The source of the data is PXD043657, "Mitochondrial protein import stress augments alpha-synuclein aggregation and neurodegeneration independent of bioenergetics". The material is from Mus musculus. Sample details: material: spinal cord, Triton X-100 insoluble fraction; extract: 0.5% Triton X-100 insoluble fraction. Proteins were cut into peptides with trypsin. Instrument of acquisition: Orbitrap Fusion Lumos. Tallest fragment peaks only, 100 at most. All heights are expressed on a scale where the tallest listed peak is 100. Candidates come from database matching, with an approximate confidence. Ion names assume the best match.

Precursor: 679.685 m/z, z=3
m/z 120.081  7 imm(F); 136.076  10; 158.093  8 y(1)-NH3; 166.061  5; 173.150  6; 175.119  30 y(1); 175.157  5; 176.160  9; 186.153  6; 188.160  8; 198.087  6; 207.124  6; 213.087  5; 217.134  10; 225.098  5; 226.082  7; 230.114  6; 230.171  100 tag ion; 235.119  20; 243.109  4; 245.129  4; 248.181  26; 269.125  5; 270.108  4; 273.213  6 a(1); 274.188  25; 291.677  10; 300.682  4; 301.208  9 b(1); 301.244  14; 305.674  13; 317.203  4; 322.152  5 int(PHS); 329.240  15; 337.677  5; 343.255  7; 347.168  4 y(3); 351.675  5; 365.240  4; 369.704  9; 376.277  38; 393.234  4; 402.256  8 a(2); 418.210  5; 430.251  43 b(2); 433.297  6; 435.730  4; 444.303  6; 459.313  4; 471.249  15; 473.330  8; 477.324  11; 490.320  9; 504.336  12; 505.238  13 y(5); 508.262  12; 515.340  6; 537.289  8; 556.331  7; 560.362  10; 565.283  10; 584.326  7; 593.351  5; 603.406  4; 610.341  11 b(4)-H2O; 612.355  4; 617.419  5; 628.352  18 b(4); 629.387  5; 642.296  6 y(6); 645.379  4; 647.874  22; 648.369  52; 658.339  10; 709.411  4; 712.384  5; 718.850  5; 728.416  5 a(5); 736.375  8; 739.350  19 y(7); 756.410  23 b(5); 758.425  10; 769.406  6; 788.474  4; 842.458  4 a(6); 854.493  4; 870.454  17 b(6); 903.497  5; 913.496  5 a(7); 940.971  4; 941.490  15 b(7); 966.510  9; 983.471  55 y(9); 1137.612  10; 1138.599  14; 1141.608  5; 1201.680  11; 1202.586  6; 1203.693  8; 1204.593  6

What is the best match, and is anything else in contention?
(tmt)-AEPTQNALPFPHSAGDR (confidence 0.99)
Another precursor seems to contribute: (tmt)-LTANETQSASSTLQK(tmt) (3+, m/z 679.71): y(1) 376.28, b(2) 444.30, y(2) 504.34, b(3) 515.34, y(3) 617.42, b(4) 629.39, b(5) 758.43